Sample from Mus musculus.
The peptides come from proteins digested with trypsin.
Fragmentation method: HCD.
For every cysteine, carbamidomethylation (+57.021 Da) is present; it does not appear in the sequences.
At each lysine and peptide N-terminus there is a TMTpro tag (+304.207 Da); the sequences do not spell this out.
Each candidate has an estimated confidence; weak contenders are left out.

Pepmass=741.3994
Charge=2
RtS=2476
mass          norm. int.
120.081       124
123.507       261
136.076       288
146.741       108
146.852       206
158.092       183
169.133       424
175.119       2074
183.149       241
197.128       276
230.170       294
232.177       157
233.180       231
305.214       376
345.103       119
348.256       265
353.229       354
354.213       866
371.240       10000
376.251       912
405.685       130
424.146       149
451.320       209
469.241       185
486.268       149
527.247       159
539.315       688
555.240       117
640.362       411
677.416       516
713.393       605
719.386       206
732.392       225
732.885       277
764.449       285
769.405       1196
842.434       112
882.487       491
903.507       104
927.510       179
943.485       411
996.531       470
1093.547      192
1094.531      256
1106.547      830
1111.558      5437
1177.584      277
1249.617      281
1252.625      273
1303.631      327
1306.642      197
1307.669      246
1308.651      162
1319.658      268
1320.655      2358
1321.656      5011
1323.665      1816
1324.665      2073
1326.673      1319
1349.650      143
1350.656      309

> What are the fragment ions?
175.119 y1+ +R; 371.240 y3+ +PV; 486.268 y4+ +D; 713.393 y6+ +LN; 842.434 y7+ +E; 943.485 y8+ +T; 1106.547 y9+ +Y; 376.251 b1+ +A; 539.315 b2+ +Y; 640.362 b3+ +T; 769.405 b4+ +E; 882.487 b5+ +L; 996.531 b6+ +N; 1111.558 b7+ +D; 1307.669 b9+ +PV; 158.092 y1-NH3+; 353.229 y3-H2O+; 354.213 y3-NH3+; 469.241 y4-NH3+; 1093.547 b7-H2O+; 1094.531 b7-NH3+; 348.256 a1+; 732.392 p-H2O++; 732.885 p-NH3++; 169.133 PV-CO internal; 197.128 PV internal; 136.076 imm(Y); 305.214 tag ion

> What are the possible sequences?
#1 AYTELNDPVR, probability 99%

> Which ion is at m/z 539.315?
m/z 539.315 is b2+: the first 2 residues (AY), charge 1+.

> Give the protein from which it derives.
Lysine--tRNA ligase (Kars1, Q99MN1), residues 496 to 505.

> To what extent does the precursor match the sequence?
That is an error of -0.3 ppm, since the calculated m/z is 741.3996.